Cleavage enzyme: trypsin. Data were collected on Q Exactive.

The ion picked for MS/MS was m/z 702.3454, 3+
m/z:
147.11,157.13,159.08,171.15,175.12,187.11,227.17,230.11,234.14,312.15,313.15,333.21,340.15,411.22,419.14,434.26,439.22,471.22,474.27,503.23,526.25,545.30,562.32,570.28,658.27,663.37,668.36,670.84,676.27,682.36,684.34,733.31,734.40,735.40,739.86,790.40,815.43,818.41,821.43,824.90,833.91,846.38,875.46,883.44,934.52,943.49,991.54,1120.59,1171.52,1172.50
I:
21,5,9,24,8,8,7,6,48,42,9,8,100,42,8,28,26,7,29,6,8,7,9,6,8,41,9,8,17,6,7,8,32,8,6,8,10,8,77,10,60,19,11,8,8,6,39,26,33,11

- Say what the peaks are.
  {"y1": 147.11, "internal SA": 159.08, "internal VS": 187.11, "internal TQ": 230.11, "y2": 234.14, "a3": 312.15, "y3": 333.21, "b3": 340.15, "y8++": 411.22, "internal STDD": 419.14, "y4": 434.26, "b4": 439.22, "b5": 526.25, "y5-NH3": 545.30, "y5": 562.32, "y6": 663.37, "y13++": 682.36, "y7": 734.40, "y14++": 739.86, "y15++": 790.40, "y8": 821.43, "y16-H2O++": 824.90, "y16++": 833.91, "y17++": 883.44, "y9": 934.52, "y10": 991.54, "y11": 1120.59, "b11": 1171.52}

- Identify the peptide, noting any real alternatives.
  1. [Gln->pyro-Glu]-QEVVSTDDKEGLSATQTVSK, very strong